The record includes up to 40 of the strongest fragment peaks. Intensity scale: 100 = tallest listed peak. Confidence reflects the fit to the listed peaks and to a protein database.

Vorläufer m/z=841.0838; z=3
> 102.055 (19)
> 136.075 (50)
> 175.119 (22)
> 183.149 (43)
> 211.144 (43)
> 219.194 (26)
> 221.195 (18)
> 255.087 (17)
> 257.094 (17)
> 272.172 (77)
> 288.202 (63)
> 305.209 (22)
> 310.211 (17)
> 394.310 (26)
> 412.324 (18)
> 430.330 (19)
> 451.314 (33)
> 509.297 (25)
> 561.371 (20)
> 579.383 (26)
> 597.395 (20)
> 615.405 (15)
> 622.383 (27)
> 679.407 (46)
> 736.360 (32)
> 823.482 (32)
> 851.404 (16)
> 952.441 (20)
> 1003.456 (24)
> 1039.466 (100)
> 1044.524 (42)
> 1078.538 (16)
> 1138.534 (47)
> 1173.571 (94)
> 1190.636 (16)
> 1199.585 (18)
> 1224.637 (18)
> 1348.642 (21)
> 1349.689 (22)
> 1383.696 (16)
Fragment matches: 175.119 is y1, 288.202 is y2, 736.360 is y6, 952.441 is y8, 1039.466 is y9, 1138.534 is y10, 509.297 is b2, 622.383 is b3, 679.407 is b4, 1044.524 is b7, 1173.571 is b8, 1383.696 is b10, 183.149 is internal PL-CO, 211.144 is internal PL, 310.211 is internal PLV, 102.055 is E immonium, 136.075 is Y immonium, 305.209 is tag ion
Best match: [+304.2054]-GFLGYSDEPLVSTDFEGDLR
ID confidence: confident, 99%
Calculated monoisotopic mass: 2520.2327 Da | Mass error: -1.2 ppm | Explained intensity: 59% | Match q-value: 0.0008 | Source protein: Glyceraldehyde-3-phosphate dehydrogenase (GapC1, Q9M7R4) | Position in protein: 311-330 | Species: Phaeodactylum tricornutum | Order not fixed by the main ion series: G1-F2, Y5-D7, P9-L10, T13-D14, F15-D18

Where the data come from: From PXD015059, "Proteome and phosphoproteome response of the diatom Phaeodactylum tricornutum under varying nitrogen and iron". The sample material stems from Phaeodactylum tricornutum. Recorded for this sample: material: cells. The proteins were cleaved with trypsin. The mass spectrometer was LTQ Orbitrap Velos.